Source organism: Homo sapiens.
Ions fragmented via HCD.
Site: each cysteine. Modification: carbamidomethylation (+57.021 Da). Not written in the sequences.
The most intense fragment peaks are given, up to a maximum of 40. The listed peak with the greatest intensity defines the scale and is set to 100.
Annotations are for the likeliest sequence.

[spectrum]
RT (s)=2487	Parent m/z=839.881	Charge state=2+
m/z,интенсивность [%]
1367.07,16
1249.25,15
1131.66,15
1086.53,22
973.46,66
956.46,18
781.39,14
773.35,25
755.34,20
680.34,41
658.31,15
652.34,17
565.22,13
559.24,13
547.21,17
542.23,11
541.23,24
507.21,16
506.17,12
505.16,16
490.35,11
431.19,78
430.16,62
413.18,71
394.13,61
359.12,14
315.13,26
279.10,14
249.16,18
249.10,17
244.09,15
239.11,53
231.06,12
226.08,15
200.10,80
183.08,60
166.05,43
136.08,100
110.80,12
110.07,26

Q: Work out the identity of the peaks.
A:
| m/z | ion |
|---|---|
| 136.08 | imm. Y |
| 200.10 | b2 |
| 431.19 | y4 |
| 413.18 | y4-18 |
| 973.46 | y9 |
| 430.16 | b4 |
| 394.13 | internal DDY |
| 183.08 | b2-17 |
| 239.11 | internal HT |
| 110.07 | imm. H |
| 315.13 | b3 |
| 773.35 | y7 |
| 541.23 | y5-18 |
| 1086.53 | y10 |
| 755.34 | y7-18 |
| 507.21 | internal DDYI |
| 658.31 | y6 |
| 244.09 | internal QD |
| 359.12 | internal QDD |
| 279.10 | internal DY |
| 559.24 | y5 |
| 231.06 | internal DD |
| 542.23 | y5-17 |

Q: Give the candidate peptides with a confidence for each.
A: AQDDYISLDVQHTSS
Conf.: almost certain